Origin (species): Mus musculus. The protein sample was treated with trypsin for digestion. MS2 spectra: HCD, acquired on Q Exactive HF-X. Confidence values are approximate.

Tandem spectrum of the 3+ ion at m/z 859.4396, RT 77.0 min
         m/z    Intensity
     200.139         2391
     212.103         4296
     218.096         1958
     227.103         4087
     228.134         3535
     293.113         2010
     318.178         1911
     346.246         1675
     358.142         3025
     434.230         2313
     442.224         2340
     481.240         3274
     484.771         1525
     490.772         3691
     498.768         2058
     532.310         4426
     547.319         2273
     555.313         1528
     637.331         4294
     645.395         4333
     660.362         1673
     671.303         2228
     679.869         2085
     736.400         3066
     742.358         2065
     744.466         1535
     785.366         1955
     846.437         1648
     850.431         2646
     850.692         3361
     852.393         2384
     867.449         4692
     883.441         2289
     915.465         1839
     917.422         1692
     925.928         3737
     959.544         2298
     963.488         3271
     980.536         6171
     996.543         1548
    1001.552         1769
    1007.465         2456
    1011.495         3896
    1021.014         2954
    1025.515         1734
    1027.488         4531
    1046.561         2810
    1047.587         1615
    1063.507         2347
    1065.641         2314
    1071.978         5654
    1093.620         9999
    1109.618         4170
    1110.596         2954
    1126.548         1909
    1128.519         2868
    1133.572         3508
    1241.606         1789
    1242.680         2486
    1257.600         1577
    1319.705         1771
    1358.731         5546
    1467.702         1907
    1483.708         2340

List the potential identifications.
THLRDMIILPEMVGSM[Oxidation]VGVYNGK
ID confidence: 0.99

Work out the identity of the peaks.
* 1093.620 = b9
* 980.536 = b8
* 867.449 = b7
* 1027.488 = y10
* 637.331 = y6
* 490.772 = b8^2+
* 481.240 = y4
* 963.488 = y10-64
* 736.400 = y7
* 358.142 = internal PEM
* 850.431 = b7-17
* 442.224 = y8^2+
* 1483.708 = y14
* 434.230 = b7^2+
* 883.441 = y8
* 547.319 = b9^2+
* 742.358 = y14^2+
* 318.178 = y3
* 1126.548 = y11
* 1319.705 = b11
* 660.362 = b11^2+
* 846.437 = y16-18^2+
* 1257.600 = y12

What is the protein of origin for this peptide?
Small ribosomal subunit protein uS19 (Rps15, P62843), residues 78 to 100.

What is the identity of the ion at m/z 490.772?
The ion observed at m/z 490.772 is b8^2+. It represents the first 8 residues (THLRDMII), charge 2+.